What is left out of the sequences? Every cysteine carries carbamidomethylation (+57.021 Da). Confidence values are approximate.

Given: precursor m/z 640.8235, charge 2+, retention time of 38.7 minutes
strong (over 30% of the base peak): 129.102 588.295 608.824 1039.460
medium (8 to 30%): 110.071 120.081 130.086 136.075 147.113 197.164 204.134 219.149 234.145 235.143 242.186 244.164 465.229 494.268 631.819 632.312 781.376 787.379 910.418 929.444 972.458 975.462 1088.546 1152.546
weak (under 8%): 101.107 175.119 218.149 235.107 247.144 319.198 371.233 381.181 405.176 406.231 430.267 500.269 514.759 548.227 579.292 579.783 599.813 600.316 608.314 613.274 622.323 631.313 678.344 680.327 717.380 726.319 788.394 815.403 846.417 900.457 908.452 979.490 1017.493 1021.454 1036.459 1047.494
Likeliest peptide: KIEETADLM(+15.99)SK
Confidence: 99%
Not ruled out: nothing close
Calculated monoisotopic mass: 1279.6330 Da; Precursor error: -0.4 ppm; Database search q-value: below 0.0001; Species: Bacteroides intestinalis; Measured neutral mass: 1279.632 Da
Interpreted peaks: y1 (147.113) | y2 (234.145) | y3 (381.181) | y4 (494.268) | y6 (680.327) | y7 (781.376) | y8 (910.418) | y9 (1039.460) | y10 (1152.546) | b2 (242.186) | b3 (371.233) | b4 (500.269) | b7 (787.379) | b8 (900.457) | b9 (1047.494) | y1-18 (129.102) | y1-17 (130.086) | y4-64 (430.267) | y7-64 (717.380) | y8-64 (846.417) | y9-64 (975.462) | y9-18 (1021.454) | y10-64 (1088.546) | a1 (101.107) | p-64^2 (608.824) | p-18^2 (631.819) | p-17^2 (632.312)

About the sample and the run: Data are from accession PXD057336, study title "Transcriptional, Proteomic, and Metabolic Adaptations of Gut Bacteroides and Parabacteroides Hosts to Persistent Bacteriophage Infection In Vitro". The digestion used trypsin. Fragment spectra were generated by HCD and measured on Orbitrap Exploris 480.